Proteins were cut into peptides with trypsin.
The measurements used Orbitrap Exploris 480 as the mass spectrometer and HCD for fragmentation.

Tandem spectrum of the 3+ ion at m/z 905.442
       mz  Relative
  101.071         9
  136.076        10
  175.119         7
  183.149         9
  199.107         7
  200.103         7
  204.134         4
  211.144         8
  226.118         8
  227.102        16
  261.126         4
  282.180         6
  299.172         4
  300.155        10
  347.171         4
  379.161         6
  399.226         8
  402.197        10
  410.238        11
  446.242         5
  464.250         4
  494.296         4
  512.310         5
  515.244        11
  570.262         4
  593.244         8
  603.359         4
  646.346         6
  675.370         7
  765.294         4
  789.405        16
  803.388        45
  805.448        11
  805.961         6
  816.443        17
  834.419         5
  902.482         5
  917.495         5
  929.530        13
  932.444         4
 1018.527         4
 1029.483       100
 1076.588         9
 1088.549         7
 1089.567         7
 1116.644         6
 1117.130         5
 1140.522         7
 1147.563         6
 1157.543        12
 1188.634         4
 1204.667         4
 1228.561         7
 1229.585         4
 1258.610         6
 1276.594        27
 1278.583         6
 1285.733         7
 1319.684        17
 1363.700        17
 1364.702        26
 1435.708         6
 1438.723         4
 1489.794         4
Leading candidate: EGIVLYELDDEPLAQPEPLSSEDR
Posterior probability: 99%
Alternatives: none found
Chemical formula: C118H184N28O45
Calculated mass: 2713.2970 Da
Share of listed intensity explained: 55%
Bond coverage: 10 of 23
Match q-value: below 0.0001
From protein: Nucleotidyltransferase (RL0771, Q1ML88)
Measured neutral mass: 2713.304 Da
Residues the ladder does not order: E1-I3, E7-L8, D9-E11, P12-A14, P16-E17, P18-D23
Explained peaks:
ion	m/z
y9+	1029.483
y7+	803.388
b11+	1276.594
internal EP	227.102
y10+	1157.543
y9++	515.244
internal PLAQ	410.238
imm(Y)	136.076
b3+	300.155
y7++	402.197
imm(Q)	101.071
internal PL-CO	183.149
internal PL	211.144
b4+	399.226
internal QP	226.118
y1+	175.119
internal EP-CO	199.107
y10-NH3+	1140.522
b6+	675.370
internal AQ	200.103
internal PLA	282.180
b5+	512.310
b8+	917.495
b5-H2O+	494.296
y13+	1438.723